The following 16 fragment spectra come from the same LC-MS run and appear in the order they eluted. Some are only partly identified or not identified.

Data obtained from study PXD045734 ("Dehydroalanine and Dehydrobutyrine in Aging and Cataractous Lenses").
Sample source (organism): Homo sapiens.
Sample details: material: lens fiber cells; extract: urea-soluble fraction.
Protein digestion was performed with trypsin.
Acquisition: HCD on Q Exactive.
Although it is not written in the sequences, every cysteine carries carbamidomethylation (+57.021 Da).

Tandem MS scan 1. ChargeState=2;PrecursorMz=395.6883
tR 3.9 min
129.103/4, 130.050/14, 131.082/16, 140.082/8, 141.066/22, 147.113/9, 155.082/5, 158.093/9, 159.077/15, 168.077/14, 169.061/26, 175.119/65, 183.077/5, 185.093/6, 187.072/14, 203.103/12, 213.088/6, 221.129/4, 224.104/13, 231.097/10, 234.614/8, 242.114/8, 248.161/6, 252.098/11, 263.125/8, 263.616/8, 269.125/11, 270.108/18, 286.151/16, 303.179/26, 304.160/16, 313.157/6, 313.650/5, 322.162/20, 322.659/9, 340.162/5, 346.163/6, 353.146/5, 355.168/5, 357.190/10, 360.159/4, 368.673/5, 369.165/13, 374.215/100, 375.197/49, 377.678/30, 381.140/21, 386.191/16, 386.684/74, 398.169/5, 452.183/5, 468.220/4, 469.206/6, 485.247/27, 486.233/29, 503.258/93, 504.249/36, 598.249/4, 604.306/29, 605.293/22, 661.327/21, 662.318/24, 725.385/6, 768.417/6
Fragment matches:
ion	m/z
y1-NH3	158.093
a2	159.077
b2-H2O	169.061
y1	175.119
b2	187.072
internal TE-CO	203.103
internal TE-H2O	213.088
internal TE	231.097
b3-H2O	270.108
y2-NH3	286.151
y2	303.179
y6-H2O²⁺	322.162
y3-NH3	357.190
y3	374.215
precursor-H2O²⁺	386.684
y4-H2O	485.247
y4-NH3	486.233
y4	503.258
b6-H2O	598.249
y5	604.306
y6	661.327
Assignment: Q(deam)GTEAQR
Estimated confidence: medium
Other contenders: QGTEAQ(deam)R (very low)
The peaks do not settle the modification site.
Organism: Homo sapiens | Neutral mass: 789.362 Da

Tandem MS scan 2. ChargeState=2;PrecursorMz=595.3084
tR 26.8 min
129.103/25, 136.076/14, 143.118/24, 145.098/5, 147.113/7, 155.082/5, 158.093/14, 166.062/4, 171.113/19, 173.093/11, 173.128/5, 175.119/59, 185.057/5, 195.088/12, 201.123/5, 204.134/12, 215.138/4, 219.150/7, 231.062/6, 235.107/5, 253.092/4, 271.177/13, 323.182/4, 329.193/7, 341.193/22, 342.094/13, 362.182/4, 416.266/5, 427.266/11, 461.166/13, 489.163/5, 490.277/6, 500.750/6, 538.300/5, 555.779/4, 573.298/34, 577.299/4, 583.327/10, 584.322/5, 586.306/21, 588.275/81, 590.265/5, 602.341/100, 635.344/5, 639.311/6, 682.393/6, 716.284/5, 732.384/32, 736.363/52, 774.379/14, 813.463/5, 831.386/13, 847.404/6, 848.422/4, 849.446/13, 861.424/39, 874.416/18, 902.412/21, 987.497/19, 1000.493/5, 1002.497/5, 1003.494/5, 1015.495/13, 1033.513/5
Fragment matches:
ion	m/z
a2	145.098
b2-H2O	155.082
y1-NH3	158.093
b2	173.093
y1	175.119
y2-NH3	271.177
b3	329.193
y4	416.266
y9-NH3²⁺	500.750
precursor-H2O²⁺	586.306
b6	588.275
y5	602.341
b8	831.386
y8	861.424
a9	874.416
b9	902.412
a10	987.497
y9-NH3	1000.493
b10	1015.495
Assignment: ATRSGN(deam)WGALR
Estimated confidence: high
Precursor mass error: +1.9 ppm | Intensity explained: 49% | Organism: Homo sapiens | Neutral mass: 1188.602 Da

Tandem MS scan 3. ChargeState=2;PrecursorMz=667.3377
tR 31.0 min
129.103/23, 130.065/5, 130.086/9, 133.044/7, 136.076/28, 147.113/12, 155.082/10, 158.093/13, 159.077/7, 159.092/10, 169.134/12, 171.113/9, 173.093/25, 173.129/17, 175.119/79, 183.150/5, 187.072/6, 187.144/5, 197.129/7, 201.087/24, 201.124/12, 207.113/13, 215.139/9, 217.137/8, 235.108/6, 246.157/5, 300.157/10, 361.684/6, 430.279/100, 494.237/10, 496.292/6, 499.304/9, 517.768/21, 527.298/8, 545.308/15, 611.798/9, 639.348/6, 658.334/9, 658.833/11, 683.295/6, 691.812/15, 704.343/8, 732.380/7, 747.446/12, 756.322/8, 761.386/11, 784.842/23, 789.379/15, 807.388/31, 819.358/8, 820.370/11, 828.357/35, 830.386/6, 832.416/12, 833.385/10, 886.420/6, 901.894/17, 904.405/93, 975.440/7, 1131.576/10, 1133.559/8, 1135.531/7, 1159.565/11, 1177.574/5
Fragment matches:
ion	m/z
internal GP	155.082
y1-NH3	158.093
internal GE-CO	159.077
b2	171.113
y1	175.119
internal GE	187.072
y2	246.157
b3	300.157
y4	430.279
y10²⁺	517.768
y5-H2O	527.298
y5	545.308
precursor-H2O²⁺	658.334
precursor-NH3²⁺	658.833
a8	761.386
b8	789.379
y8-NH3	833.385
b9	904.405
b10	975.440
a12	1131.576
b12	1159.565
Assignment: LGELAGPEDALAR and a sodium ion in place of a proton (+21.982 Da), position not fixed by the fragments
Estimated confidence: fairly high
Organism: Homo sapiens | Neutral mass: 1332.661 Da

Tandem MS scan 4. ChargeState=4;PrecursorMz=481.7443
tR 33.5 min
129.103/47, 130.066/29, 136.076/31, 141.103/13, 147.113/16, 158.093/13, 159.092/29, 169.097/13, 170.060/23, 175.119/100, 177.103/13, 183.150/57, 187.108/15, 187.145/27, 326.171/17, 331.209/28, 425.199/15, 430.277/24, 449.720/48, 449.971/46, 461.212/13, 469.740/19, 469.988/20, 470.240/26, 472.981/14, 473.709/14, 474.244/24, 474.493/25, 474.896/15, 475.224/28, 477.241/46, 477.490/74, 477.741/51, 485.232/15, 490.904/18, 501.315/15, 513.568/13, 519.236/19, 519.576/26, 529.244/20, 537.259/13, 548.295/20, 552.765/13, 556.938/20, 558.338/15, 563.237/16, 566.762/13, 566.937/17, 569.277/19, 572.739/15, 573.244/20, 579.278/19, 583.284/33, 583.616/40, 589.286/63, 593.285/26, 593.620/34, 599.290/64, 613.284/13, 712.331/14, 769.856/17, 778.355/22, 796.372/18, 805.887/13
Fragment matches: -
Assignment: none found
Neutral mass: 1922.948 Da

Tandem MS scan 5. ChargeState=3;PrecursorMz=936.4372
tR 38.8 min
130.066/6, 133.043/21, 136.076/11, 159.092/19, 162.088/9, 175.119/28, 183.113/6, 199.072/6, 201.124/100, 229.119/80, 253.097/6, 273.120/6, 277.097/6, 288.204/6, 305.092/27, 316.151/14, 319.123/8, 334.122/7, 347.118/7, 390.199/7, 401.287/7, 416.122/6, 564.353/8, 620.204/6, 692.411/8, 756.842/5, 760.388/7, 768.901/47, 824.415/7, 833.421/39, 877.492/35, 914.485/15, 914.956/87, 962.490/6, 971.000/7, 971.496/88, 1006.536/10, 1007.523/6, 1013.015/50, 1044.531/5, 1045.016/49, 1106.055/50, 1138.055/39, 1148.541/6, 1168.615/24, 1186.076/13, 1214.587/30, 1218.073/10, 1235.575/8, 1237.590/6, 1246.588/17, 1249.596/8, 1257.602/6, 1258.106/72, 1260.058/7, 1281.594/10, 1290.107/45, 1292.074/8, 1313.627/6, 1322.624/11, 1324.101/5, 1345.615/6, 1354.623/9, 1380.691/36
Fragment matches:
ion	m/z
immonium C(cam)	133.043
immonium Y	136.076
immonium W	159.092
y1	175.119
a2	201.124
b2	229.119
y2	288.204
internal SGC	305.092
b3	316.151
internal CW-CO	319.123
internal WM(ox)	334.122
internal CW	347.118
y3	401.287
y4	564.353
y5	692.411
y12-NH3²⁺	760.388
y12²⁺	768.901
y13-H2O²⁺	824.415
y13²⁺	833.421
y7	877.492
y14²⁺	914.956
y15-H2O²⁺	962.490
y15²⁺	971.496
y16-CH4SO²⁺	1013.015
y16²⁺	1045.016
y17-CH4SO²⁺	1106.055
y17²⁺	1138.055
y9	1168.615
y18-CH4SO²⁺	1186.076
y19-CH4SO²⁺	1214.587
y18²⁺	1218.073
y19²⁺	1246.588
y20-CH4SO²⁺	1258.106
y20-NH3²⁺	1281.594
y20²⁺	1290.107
y21-CH4SO²⁺	1322.624
y21-H2O²⁺	1345.615
y21²⁺	1354.623
y11	1380.691
Assignment: VESGCWM(ox)LYERPN(deam)YQGQQYLLR
Estimated confidence: medium
Other contenders: VESGCWM(ox)LYERPNYQ(deam)GQQYLLR (very low)
The peaks do not settle the modification site.
Organism: Homo sapiens | Neutral mass: 2806.290 Da

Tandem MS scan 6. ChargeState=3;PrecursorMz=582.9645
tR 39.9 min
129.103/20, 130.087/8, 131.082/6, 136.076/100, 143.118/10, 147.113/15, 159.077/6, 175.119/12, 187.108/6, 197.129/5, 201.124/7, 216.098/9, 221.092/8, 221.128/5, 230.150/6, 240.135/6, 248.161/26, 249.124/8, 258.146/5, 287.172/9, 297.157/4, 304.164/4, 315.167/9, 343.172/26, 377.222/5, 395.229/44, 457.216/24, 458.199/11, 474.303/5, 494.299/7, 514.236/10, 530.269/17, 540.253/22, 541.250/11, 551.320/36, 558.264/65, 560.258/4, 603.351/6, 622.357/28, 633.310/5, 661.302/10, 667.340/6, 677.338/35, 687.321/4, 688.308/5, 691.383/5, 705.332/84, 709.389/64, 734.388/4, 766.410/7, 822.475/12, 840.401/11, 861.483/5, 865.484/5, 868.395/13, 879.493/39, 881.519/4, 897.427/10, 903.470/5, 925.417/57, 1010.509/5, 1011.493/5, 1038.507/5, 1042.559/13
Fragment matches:
ion	m/z
y1-H2O	129.103
y1-NH3	130.087
internal SA-CO	131.082
immonium Y	136.076
y1	147.113
internal SA	159.077
internal LS	201.124
internal NT	216.098
internal YG	221.092
internal TF-CO	221.128
y2-H2O	230.150
internal GLS-H2O	240.135
y2	248.161
internal TF	249.124
internal GLS	258.146
internal GVF	304.164
internal SAGV	315.167
b3	343.172
y3-H2O	377.222
y3	395.229
b4	457.216
y4	494.299
a5	530.269
b5-H2O	540.253
y5	551.320
b5	558.264
y6	622.357
a6	677.338
b6-H2O	687.321
b6-NH3	688.308
y7-H2O	691.383
b6	705.332
y7	709.389
y8	822.475
a7	840.401
y9-H2O	861.483
b7	868.395
y9	879.493
a8	897.427
b8	925.417
a9	1010.509
b9	1038.507
y10	1042.559
Assignment: RAN(deam)NTFYGLSAGVFTK
Estimated confidence: fairly high
Other contenders: RANN(deam)TFYGLSAGVFTK (very low)
The peaks do not settle the modification site.
Precursor mass error: -1.2 ppm | Intensity explained: 86% | Organism: Homo sapiens | Neutral mass: 1745.872 Da

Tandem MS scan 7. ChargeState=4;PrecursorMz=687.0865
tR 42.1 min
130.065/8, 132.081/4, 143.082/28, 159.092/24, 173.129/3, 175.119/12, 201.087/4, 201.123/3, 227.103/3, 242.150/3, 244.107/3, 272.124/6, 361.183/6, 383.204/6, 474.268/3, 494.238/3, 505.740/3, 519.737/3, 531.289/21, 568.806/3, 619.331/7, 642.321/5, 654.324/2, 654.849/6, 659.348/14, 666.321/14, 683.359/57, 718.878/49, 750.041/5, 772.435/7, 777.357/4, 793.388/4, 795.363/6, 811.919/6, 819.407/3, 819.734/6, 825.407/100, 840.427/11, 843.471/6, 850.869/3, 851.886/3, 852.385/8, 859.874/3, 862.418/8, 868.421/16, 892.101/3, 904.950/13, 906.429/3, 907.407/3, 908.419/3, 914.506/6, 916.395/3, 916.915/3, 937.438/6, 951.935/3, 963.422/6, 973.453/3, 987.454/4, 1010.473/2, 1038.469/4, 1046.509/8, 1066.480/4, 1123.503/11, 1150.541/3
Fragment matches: -
Assignment: no reliable match
Neutral mass: 2744.317 Da

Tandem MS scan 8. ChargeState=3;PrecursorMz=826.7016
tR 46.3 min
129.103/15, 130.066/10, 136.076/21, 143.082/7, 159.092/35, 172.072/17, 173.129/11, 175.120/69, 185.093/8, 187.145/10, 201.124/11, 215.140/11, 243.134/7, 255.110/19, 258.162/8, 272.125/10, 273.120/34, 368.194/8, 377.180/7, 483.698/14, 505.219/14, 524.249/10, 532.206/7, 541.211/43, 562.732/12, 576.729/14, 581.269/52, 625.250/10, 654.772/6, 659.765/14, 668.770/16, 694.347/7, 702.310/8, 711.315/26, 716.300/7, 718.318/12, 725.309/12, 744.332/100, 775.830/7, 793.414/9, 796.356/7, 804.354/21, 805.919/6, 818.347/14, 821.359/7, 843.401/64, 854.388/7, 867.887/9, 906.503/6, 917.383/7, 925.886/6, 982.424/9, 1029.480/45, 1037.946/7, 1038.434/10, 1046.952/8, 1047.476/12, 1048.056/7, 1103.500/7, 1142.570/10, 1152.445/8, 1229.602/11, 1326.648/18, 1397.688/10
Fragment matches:
ion	m/z
immonium Y	136.076
immonium W	159.092
b2	172.072
internal SL-CO	173.129
y1	175.120
internal PS	185.093
internal TI-CO	187.145
internal SL	201.124
internal TI	215.140
internal IE	243.134
b3-H2O	255.110
b3	273.120
b4-H2O	368.194
y3	377.180
y4	524.249
y5	581.269
y6	744.332
y7	843.401
y16-NH3²⁺	917.383
y16²⁺	925.886
y17²⁺	982.424
y8	1029.480
y18-H2O²⁺	1037.946
y18-NH3²⁺	1038.434
y18²⁺	1046.952
y19²⁺	1103.500
y9	1142.570
b11	1152.445
y10	1229.602
y11	1326.648
y12	1397.688
Assignment: GNTIEIQGDDAPSLWVYGFSDR, carrying a calcium ion in place of two protons (+37.947 Da) at an undetermined site
Estimated confidence: fairly high
Organism: Homo sapiens | Neutral mass: 2477.083 Da

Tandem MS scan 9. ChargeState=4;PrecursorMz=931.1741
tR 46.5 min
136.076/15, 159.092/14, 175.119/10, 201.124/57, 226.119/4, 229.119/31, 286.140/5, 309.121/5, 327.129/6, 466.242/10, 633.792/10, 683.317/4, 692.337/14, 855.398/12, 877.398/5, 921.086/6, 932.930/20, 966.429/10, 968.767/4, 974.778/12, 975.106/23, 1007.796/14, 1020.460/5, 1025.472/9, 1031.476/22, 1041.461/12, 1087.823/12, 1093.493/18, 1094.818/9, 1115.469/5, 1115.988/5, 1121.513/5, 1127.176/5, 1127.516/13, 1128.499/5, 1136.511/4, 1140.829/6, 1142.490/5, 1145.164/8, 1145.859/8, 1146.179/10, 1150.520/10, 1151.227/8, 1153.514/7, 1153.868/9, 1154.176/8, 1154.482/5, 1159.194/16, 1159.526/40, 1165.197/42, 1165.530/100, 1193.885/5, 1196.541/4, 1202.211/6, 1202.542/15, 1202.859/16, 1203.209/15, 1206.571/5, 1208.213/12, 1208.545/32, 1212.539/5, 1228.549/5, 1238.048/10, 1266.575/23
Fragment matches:
ion	m/z
immonium Y	136.076
immonium W	159.092
y1	175.119
a2	201.124
internal PQ	226.119
b2	229.119
b3	286.140
y3	466.242
y10²⁺	633.792
b7-H2O	683.317
y5	692.337
y6	855.398
y7-H2O	966.429
y23³⁺	974.778
y23³⁺ M+1	975.106
y24³⁺	1007.796
y25³⁺	1031.476
y8	1041.461
y26³⁺	1093.493
b19²⁺	1115.469
y27³⁺	1127.176
y27³⁺ M+1	1127.516
y28³⁺	1146.179
y29³⁺	1165.197
y29³⁺ M+1	1165.530
y30³⁺	1208.213
y30³⁺ M+1	1208.545
b21²⁺	1228.549
y10	1266.575
Assignment: VEGGTWAVYERPNFAGYMYILPQGEYPEYQR plus a calcium ion in place of two protons (+37.947 Da), site not determined
Estimated confidence: fairly high
Organism: Homo sapiens | Neutral mass: 3720.667 Da

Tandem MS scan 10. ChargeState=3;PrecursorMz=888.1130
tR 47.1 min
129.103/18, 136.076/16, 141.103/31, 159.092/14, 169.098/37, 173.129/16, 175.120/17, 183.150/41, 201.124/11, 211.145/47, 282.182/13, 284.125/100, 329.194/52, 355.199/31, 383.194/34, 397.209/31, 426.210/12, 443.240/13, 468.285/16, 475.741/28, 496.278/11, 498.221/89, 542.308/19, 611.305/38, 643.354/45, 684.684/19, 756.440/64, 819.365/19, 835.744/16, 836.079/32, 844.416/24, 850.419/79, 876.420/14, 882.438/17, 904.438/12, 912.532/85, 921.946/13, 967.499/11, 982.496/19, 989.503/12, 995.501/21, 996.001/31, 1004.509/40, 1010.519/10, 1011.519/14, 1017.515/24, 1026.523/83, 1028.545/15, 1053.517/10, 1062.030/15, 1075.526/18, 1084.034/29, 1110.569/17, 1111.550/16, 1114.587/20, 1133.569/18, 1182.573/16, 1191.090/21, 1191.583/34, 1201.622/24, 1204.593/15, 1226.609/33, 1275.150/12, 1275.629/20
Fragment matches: -
Assignment: none found
Neutral mass: 2661.317 Da

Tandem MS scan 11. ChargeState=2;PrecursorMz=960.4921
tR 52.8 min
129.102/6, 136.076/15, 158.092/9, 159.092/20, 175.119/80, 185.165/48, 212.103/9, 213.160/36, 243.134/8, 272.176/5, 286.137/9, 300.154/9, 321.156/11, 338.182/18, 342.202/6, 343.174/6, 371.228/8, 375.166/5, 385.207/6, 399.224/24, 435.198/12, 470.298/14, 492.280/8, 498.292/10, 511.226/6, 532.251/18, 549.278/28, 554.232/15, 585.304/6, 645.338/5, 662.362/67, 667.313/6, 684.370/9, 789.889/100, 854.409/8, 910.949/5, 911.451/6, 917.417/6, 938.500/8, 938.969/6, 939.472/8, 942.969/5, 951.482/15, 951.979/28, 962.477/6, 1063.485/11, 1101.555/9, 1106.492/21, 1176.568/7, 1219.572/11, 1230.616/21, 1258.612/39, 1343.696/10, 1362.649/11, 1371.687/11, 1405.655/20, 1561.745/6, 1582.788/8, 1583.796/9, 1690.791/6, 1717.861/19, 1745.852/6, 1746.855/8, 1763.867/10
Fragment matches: -
Assignment: no peptide assigned
Neutral mass: 1918.970 Da

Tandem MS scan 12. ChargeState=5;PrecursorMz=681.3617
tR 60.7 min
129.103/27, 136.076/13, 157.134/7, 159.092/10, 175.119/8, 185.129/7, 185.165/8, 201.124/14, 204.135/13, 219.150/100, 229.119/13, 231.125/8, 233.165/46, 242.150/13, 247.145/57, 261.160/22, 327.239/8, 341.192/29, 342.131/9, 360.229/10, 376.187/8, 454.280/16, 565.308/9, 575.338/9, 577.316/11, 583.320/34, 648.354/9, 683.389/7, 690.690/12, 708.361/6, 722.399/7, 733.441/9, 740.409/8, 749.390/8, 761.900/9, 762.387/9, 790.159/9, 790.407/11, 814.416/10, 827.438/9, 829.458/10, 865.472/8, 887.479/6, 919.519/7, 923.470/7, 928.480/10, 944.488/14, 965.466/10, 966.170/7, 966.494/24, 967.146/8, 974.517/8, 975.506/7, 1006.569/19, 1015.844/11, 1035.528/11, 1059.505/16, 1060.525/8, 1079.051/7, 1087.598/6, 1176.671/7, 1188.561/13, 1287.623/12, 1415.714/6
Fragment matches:
ion	m/z
y1-H2O	129.103
internal TV	201.124
y2	204.135
a2	219.150
internal LD	229.119
internal IF-CO	233.165
b2	247.145
internal IF	261.160
internal VKV	327.239
y3	341.192
internal PED	342.131
b3	360.229
internal FLD	376.187
y4	454.280
y5-H2O	565.308
y5	583.320
y18³⁺	690.690
y12²⁺	708.361
y13-NH3²⁺	749.390
y21³⁺	814.416
y7	829.458
y24³⁺	928.480
y8	944.488
y25³⁺	966.170
y18²⁺	1035.528
y9	1059.505
y19²⁺	1079.051
y10	1188.561
y11	1287.623
y12	1415.714
Assignment: FVIFLDVKHFSPEDLTVKVQ(deam)DDFVEIHGK
Estimated confidence: high
Precursor mass error: +5.1 ppm | Intensity explained: 64% | Organism: Homo sapiens | Neutral mass: 3401.772 Da

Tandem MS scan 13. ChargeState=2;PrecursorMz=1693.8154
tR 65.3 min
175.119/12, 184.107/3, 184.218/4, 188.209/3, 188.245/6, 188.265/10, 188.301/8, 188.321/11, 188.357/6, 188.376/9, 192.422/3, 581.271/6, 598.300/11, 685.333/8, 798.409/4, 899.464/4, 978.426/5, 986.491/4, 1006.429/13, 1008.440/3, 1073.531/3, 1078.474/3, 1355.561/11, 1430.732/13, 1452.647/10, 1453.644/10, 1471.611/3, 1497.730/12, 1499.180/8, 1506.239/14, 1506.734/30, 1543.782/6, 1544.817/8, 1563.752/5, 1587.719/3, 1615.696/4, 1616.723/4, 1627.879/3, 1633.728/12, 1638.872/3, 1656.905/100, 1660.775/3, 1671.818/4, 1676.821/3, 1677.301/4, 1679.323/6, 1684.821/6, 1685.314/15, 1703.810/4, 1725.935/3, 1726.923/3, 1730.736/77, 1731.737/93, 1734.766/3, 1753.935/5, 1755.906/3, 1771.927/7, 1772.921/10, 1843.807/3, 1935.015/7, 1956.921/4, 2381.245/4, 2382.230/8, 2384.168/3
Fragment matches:
ion	m/z
y1	175.119
y4-NH3	581.271
y4	598.300
y5	685.333
y6	798.409
y7	899.464
y8	986.491
b8	1006.429
y9	1073.531
y12	1430.732
b12	1452.647
b12 M+1	1453.644
y26²⁺	1563.752
a13	1587.719
b13	1615.696
y14-H2O	1638.872
y14	1656.905
precursor-H2O²⁺	1684.821
precursor-NH3²⁺	1685.314
b14	1730.736
b14 M+1	1731.737
y15-H2O	1753.935
y15	1771.927
y15 M+1	1772.921
b15	1843.807
y16	1935.015
b16	1956.921
y20	2381.245
y20 M+1	2382.230
Assignment: LFDQFFGEGLFEYDLLPFLSSTISPYYR, carrying a sodium ion in place of a proton (+21.982 Da) at an undetermined site
Estimated confidence: fairly high
Organism: Homo sapiens | Neutral mass: 3385.616 Da

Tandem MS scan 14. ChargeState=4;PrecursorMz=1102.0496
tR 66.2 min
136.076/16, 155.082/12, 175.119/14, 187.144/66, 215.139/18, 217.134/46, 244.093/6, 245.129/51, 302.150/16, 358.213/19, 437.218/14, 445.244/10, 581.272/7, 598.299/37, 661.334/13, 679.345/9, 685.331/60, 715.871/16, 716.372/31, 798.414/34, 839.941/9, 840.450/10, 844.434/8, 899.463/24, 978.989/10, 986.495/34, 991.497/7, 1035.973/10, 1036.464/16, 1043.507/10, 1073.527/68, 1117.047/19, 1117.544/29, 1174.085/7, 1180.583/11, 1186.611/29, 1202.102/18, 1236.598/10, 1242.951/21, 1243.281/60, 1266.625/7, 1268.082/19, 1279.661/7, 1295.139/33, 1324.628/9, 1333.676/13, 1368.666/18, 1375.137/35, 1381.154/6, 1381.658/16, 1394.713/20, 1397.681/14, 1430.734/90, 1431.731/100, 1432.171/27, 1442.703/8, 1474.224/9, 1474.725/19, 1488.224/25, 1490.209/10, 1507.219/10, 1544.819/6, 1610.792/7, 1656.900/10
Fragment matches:
ion	m/z
immonium Y	136.076
internal GP	155.082
y1	175.119
a2	187.144
b2	215.139
internal PF-CO	217.134
internal DQ	244.093
internal PF	245.129
internal GPF	302.150
internal LPF	358.213
internal PFLS	445.244
y4-NH3	581.272
y4	598.299
b6-H2O	661.334
b6	679.345
y5	685.331
y12²⁺	715.871
internal PSRLFD	716.372
y6	798.414
y7	899.463
y16²⁺	978.989
y8	986.495
y17²⁺	1043.507
y9	1073.527
y18²⁺	1117.047
y18²⁺ M+1	1117.544
y10	1186.611
y20²⁺	1202.102
y31³⁺	1242.951
y31³⁺ M+1	1243.281
y21²⁺	1266.625
y22²⁺	1295.139
y11	1333.676
y23²⁺	1368.666
b23²⁺	1375.137
b12	1394.713
y35³⁺	1397.681
y12	1430.734
y12 M+1	1431.731
b25²⁺	1488.224
y14	1656.900
Assignment: TLGPFYPSRLFDQFFGEGLFEYDLLPFLSSTISPYYR, carrying a sodium ion in place of a proton (+21.982 Da) at an undetermined site
Estimated confidence: fairly high
Organism: Homo sapiens | Neutral mass: 4404.169 Da

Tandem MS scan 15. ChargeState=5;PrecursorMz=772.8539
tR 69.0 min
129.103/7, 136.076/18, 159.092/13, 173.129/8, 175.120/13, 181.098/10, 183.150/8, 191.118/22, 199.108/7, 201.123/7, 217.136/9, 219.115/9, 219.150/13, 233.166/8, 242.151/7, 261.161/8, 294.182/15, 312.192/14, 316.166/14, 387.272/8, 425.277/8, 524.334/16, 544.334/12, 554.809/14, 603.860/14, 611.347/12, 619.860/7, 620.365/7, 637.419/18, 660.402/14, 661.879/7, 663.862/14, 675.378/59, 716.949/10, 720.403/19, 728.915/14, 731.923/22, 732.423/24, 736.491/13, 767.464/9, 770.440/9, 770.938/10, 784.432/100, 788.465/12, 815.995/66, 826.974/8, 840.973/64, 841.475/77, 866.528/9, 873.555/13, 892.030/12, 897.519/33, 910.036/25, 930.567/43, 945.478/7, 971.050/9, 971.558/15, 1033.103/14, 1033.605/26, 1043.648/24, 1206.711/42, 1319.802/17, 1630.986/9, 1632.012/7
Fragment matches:
ion	m/z
immonium Y	136.076
immonium W	159.092
internal IS-CO	173.129
y1	175.120
internal TP-H2O	181.098
a2	191.118
internal TP	199.108
internal IS	201.123
b2	219.115
internal IF-CO	233.166
internal LQ	242.151
internal IF	261.161
internal PTL-H2O	294.182
internal PTL	312.192
b3	316.166
y3	387.272
internal PTLI	425.277
y4	524.334
y14³⁺	544.334
y10²⁺	603.860
y5	637.419
y11²⁺	660.402
b11²⁺	663.862
y12²⁺	716.949
b12²⁺	720.403
y6	736.491
y13²⁺	767.464
b13²⁺	784.432
y14²⁺	815.995
b14²⁺	840.973
b14²⁺ M+1	841.475
y15²⁺	866.528
y7	873.555
b15²⁺	897.519
y16²⁺	910.036
y8	930.567
b16²⁺	971.050
b16²⁺ M+1	971.558
y18²⁺	1033.103
y18²⁺ M+1	1033.605
y9	1043.648
y10	1206.711
y11	1319.802
y14	1630.986
Assignment: AFPISHIRFWALQIIFVSTPTLIYLGHVLHIVR at M+2
Estimated confidence: high
Intensity explained: 77% | Organism: Homo sapiens | Neutral mass: 3859.233 Da (M+2 peak)

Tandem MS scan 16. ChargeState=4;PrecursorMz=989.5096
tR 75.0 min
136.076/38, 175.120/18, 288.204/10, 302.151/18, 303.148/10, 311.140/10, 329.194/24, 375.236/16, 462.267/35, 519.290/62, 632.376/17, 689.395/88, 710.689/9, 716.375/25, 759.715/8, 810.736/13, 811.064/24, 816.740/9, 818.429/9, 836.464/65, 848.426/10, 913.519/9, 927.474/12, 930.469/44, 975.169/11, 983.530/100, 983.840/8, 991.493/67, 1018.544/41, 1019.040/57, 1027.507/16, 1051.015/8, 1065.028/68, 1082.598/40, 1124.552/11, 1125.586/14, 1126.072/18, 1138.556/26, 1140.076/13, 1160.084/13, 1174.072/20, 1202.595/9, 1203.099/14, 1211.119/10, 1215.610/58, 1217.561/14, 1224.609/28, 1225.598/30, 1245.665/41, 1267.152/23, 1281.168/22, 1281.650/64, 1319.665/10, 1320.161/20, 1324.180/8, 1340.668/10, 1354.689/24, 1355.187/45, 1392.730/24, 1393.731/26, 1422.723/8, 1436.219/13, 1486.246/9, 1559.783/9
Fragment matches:
ion	m/z
immonium Y	136.076
y1	175.120
y2	288.204
internal FY	311.140
y3	375.236
y4	462.267
y5	519.290
y6	632.376
y7	689.395
b20³⁺	816.740
y8	836.464
y9	983.530
b16²⁺	991.493
b17²⁺	1065.028
y10	1082.598
b18²⁺	1138.556
y20²⁺	1160.084
b19²⁺	1174.072
b20-H2O²⁺	1215.610
b20²⁺	1224.609
y11	1245.665
b21²⁺	1281.168
b22²⁺	1354.689
b22²⁺ M+1	1355.187
y12	1392.730
y12 M+1	1393.731
b23²⁺	1436.219
Assignment: MWELRSASFWRAIFAEFFATLFYVFFGLGSSLR at M+2
Estimated confidence: high
Intensity explained: 60% | Organism: Homo sapiens | Neutral mass: 3954.009 Da (M+2 peak)